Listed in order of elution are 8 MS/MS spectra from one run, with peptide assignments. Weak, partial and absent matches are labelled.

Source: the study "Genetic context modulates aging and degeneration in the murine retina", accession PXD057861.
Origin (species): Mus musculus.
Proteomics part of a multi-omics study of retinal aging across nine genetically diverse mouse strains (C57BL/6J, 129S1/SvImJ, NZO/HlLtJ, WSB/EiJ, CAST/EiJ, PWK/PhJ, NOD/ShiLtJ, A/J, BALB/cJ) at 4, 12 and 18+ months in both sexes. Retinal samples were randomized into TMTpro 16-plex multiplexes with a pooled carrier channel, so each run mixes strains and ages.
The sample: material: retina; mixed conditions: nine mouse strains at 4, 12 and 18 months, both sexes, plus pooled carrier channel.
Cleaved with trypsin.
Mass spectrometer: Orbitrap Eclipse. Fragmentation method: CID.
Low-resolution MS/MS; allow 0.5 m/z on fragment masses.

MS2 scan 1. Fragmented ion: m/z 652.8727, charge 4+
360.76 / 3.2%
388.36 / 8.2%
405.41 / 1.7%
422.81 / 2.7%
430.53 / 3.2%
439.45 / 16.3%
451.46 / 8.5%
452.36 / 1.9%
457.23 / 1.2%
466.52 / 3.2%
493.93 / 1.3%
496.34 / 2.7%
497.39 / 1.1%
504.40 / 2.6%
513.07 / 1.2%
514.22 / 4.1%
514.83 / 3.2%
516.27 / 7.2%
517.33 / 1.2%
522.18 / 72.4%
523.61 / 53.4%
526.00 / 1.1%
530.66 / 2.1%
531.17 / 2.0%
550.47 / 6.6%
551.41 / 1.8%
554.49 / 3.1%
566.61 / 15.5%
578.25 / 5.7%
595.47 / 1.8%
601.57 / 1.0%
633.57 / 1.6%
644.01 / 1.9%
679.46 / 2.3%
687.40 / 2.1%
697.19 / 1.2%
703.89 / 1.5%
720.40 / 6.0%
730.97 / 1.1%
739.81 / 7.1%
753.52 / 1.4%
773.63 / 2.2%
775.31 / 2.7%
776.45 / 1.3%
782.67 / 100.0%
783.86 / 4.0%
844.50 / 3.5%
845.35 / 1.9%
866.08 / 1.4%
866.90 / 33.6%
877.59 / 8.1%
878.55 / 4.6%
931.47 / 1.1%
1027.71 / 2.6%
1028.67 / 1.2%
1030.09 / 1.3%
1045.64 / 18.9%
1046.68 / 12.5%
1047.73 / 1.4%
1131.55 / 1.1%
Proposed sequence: (tmtpro)-SEPPESEAK(tmtpro)PAPTEVK(tmtpro) (confidence 99%)
Matched peaks:
451.46: y(1)
550.47: y(2)
679.46: y(3)
877.59: y(5)
439.45: y(5)++
1045.64: y(7)
523.61: y(7)++
775.31: y(9)++
844.50: b(5)
1131.55: b(8)
566.61: b(8)++
782.67: b(9)++
866.90: b(11)++
1027.71: y(7)-H2O
773.63: b(9)-H2O++
452.36: y(1) isotope
551.41: y(2) isotope
845.35: b(5) isotope
878.55: y(5) isotope
1028.67: y(7)-H2O isotope
1046.68: y(7) isotope

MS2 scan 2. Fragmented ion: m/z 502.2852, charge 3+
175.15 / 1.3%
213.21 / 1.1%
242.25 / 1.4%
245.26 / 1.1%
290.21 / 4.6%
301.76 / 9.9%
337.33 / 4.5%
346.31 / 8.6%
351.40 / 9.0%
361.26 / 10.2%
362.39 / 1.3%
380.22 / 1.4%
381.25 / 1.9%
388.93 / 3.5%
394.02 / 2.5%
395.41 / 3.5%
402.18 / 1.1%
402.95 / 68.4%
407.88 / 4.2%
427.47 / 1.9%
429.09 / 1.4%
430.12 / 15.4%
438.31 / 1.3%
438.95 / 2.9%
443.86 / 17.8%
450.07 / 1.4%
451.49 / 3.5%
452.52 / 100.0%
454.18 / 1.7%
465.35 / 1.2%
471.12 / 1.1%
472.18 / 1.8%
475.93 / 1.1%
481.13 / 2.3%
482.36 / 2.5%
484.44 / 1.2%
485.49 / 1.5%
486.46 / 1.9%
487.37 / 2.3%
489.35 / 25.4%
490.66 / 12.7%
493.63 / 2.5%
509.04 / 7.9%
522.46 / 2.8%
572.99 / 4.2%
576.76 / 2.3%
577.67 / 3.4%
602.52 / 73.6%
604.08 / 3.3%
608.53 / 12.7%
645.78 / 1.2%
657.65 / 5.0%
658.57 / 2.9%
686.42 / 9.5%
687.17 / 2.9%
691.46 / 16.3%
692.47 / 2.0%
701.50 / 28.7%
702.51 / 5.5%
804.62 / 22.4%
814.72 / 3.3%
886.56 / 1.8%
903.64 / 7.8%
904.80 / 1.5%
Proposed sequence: (tmtpro)-ANSNLVLQADR (confidence 99%)
Matched peaks:
290.21: y(2)
361.26: y(3)
489.35: y(4)
602.52: y(5)
301.76: y(5)++
701.50: y(6)
351.40: y(6)++
814.72: y(7)
407.88: y(7)++
691.46: b(4)
346.31: b(4)++
804.62: b(5)
402.95: b(5)++
903.64: b(6)
452.52: b(6)++
572.99: b(8)++
608.53: b(9)++
394.02: b(5)-H2O++
362.39: y(3) isotope
692.47: b(4) isotope
702.51: y(6) isotope
904.80: b(6) isotope

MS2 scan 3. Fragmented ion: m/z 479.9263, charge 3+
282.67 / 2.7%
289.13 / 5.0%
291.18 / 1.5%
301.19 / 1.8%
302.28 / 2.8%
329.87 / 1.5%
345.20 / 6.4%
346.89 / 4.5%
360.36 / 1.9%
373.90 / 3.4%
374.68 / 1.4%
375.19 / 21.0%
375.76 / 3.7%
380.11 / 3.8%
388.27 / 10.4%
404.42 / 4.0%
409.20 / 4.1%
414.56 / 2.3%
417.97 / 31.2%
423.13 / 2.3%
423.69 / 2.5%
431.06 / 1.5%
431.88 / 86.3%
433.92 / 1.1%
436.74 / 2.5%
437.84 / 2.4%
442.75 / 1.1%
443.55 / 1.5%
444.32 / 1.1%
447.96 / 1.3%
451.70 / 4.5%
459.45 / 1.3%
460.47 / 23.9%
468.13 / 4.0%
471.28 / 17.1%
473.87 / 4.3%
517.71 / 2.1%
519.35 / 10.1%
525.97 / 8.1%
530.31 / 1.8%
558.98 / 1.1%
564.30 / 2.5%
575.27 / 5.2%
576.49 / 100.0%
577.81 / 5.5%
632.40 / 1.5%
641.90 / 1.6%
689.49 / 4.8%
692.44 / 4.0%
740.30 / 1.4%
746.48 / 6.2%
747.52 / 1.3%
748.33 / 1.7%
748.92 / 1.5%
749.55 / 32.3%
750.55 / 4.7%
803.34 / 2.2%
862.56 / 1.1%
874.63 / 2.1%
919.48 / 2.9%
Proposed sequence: (tmtpro)-VC(cam)QGIGMVNR (confidence 99%)
Matched peaks:
388.27: y(3)
519.35: y(4)
576.49: y(5)
689.49: y(6)
345.20: y(6)++
746.48: y(7)
373.90: y(7)++
874.63: y(8)
404.42: b(1)
564.30: b(2)
692.44: b(3)
749.55: b(4)
375.19: b(4)++
862.56: b(5)
431.88: b(5)++
919.48: b(6)
460.47: b(6)++
525.97: b(7)++
747.52: y(7) isotope
750.55: b(4) isotope

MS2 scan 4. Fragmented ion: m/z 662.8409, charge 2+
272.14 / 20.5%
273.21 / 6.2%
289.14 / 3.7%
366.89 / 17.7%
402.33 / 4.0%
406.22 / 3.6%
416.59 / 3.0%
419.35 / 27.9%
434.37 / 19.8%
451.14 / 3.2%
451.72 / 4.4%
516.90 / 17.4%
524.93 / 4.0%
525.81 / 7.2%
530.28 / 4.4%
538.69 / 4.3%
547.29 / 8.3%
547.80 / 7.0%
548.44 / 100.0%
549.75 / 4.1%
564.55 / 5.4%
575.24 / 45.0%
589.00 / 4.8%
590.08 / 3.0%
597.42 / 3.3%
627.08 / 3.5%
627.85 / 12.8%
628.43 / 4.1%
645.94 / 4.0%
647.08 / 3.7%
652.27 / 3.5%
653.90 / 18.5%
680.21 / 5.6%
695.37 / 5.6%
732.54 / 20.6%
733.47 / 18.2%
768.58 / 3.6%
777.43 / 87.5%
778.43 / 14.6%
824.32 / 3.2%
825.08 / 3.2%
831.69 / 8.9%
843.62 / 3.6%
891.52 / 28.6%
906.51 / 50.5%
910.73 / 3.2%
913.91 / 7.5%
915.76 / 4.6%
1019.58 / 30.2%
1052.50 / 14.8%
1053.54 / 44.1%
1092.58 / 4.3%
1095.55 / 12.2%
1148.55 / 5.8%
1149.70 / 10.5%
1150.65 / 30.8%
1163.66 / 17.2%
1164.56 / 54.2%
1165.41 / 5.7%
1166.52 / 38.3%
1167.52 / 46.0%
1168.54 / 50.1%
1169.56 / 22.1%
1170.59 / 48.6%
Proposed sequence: (tmtpro)-ELDDELMR (confidence 99%)
Matched peaks:
419.35: y(3)
548.44: y(4)
778.43: y(6)
891.52: y(7)
434.37: b(1)
547.29: b(2)
777.43: b(4)
906.51: b(5)
1019.58: b(6)
1150.65: b(7)
289.14: y(2)-NH3
402.33: y(3)-NH3
530.28: y(4)-H2O
653.90: precursor-H2O++

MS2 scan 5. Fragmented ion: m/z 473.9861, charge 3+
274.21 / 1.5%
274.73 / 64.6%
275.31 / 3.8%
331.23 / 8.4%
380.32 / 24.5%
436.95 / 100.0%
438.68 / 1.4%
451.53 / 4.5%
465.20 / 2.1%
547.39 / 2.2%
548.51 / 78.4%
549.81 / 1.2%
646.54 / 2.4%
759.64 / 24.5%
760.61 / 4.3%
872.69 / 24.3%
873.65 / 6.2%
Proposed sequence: (tmtpro)-VELLLPK(tmtpro) (confidence 80%) / none of these (confidence 20%)
Matched peaks:
451.53: y(1)
548.51: y(2)
274.73: y(2)++
331.23: y(3)++
646.54: b(3)
759.64: b(4)
380.32: b(4)++
872.69: b(5)
436.95: b(5)++
760.61: b(4) isotope
873.65: b(5) isotope

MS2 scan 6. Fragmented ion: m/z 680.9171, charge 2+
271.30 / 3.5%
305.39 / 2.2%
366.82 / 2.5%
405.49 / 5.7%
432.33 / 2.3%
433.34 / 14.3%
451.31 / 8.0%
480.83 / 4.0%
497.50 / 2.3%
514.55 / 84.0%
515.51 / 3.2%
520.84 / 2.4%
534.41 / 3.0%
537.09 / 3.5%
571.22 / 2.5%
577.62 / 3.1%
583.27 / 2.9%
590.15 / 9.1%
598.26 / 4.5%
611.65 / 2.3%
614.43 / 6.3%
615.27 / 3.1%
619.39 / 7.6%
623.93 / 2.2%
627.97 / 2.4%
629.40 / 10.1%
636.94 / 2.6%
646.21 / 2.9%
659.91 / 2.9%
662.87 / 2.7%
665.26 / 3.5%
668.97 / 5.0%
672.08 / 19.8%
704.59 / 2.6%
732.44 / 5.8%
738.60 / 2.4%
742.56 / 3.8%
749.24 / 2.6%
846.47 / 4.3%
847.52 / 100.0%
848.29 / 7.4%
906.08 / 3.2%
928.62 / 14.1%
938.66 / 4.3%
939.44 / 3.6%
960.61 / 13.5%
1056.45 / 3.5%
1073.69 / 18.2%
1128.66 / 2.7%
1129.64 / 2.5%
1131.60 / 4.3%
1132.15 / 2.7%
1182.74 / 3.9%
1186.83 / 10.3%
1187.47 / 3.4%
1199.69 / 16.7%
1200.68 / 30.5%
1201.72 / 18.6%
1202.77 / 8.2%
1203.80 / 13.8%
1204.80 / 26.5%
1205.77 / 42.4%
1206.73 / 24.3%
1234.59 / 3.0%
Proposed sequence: (tmtpro)-QWIDLLLR (confidence 99%)
Matched peaks:
514.55: y(4)
629.40: y(5)
742.56: y(6)
928.62: y(7)
433.34: b(1)
619.39: b(2)
732.44: b(3)
847.52: b(4)
960.61: b(5)
1073.69: b(6)
1186.83: b(7)
271.30: y(2)-NH3
704.59: a(3)
672.08: precursor-H2O++
515.51: y(4) isotope

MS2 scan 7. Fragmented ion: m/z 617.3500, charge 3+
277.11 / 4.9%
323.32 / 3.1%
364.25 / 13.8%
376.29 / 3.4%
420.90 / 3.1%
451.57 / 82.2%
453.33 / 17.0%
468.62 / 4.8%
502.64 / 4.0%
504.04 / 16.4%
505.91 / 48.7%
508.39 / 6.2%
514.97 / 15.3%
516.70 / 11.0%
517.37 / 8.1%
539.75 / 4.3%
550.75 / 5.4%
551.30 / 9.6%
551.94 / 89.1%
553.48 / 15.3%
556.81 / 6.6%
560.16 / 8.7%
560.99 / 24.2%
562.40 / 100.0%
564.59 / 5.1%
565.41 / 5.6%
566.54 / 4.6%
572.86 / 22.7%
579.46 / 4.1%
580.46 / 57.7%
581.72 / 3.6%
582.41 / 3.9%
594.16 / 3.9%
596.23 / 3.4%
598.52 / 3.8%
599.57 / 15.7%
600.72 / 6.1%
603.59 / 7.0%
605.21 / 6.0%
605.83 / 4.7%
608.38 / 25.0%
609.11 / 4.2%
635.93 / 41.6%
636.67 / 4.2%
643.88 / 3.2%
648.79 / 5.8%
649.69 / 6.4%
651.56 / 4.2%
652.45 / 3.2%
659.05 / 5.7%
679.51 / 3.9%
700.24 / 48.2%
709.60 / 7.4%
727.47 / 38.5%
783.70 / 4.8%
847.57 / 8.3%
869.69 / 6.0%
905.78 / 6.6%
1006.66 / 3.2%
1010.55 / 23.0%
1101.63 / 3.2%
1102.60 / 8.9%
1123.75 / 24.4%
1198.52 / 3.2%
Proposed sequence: (tmtpro)-AWGLDYLFEK(tmtpro) (confidence 99%)
Matched peaks:
451.57: y(1)
580.46: y(2)
727.47: y(3)
364.25: y(3)++
420.90: y(4)++
560.16: y(6)++
376.29: b(1)
847.57: b(5)
1010.55: b(6)
505.91: b(6)++
1123.75: b(7)
635.93: b(8)++
700.24: b(9)++
709.60: y(3)-H2O
1101.63: y(6)-NH3
553.48: b(7)-H2O++
562.40: b(2) or b(7)++

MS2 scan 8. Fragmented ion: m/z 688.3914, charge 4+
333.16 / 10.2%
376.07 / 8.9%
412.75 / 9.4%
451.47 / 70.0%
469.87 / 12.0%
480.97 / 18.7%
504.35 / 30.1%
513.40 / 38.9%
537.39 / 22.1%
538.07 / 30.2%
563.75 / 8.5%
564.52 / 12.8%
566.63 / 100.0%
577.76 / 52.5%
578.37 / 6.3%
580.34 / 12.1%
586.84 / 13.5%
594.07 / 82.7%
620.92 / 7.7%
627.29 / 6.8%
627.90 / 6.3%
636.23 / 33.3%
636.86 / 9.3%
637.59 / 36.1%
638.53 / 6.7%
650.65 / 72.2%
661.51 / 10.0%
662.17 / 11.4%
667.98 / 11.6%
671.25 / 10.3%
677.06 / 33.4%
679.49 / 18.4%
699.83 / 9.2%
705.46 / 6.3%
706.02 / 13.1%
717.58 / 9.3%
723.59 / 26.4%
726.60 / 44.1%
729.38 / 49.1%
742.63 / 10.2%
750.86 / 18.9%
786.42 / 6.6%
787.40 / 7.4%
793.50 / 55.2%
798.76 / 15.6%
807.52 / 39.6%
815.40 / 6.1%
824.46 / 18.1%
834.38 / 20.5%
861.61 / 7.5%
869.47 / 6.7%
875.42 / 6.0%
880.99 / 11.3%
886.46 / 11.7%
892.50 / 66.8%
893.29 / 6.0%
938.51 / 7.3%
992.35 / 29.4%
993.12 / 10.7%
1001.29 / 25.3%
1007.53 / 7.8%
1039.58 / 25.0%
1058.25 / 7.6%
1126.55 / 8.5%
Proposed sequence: (tmtpro)-QEAIDVLLLGNTLNSDLADK(tmtpro) (confidence 90%)
Matched peaks:
451.47: y(1)
566.63: y(2)
637.59: y(3)
750.86: y(4)
376.07: y(4)++
726.60: y(11)++
861.61: b(5)
1001.29: b(16)++
834.38: b(13)-H2O++
992.35: b(16)-H2O++
638.53: y(3) isotope